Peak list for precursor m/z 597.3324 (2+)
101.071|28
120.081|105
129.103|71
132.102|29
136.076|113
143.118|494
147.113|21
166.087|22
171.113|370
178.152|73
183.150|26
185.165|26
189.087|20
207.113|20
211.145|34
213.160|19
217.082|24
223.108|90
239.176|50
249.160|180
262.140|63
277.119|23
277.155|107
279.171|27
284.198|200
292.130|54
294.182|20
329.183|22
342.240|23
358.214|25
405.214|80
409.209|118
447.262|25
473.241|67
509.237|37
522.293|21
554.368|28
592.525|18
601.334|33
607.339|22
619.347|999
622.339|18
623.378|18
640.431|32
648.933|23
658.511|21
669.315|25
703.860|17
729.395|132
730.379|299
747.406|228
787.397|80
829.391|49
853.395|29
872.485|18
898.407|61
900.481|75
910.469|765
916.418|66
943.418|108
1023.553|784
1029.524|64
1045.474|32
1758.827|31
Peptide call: AVLYQPLFDK
Chance of being right: 99%
Also possible: n/a
Chemical formula: C58H88N12O15
Precursor mass error: +0.9 ppm
Explained intensity: 81%
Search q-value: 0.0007
From protein: Nucleosome assembly protein 1-like 1 (NAP1L1, P55209)
Measured neutral mass: 1192.650 Da
Identified fragments:
101.071 immonium Q
120.081 immonium F
129.103 y1-H2O
136.076 immonium Y
143.118 a2
147.113 y1
171.113 b2
183.150 internal PL-CO
185.165 internal VL-CO
211.145 internal PL
213.160 internal VL
249.160 internal LY-CO
262.140 y2
277.155 internal LY
284.198 b3
292.130 internal YQ
358.214 internal PLF
405.214 internal LYQ
409.209 y3
447.262 b4
473.241 internal PLFD
522.293 y4
601.334 y5-H2O
619.347 y5
729.395 y6-H2O
730.379 y6-NH3
747.406 y6
910.469 y7
1023.553 y8

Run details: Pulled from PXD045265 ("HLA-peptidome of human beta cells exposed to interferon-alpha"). Material from Homo sapiens was analysed. Conditions of this sample: strain: ECN90 beta-cell line; material: pancreatic beta cells; treatment: interferon-alpha; fraction: odd HPLC fractions pool. No digest: the peptides were measured without adding a protease. Instrument: Q Exactive HF.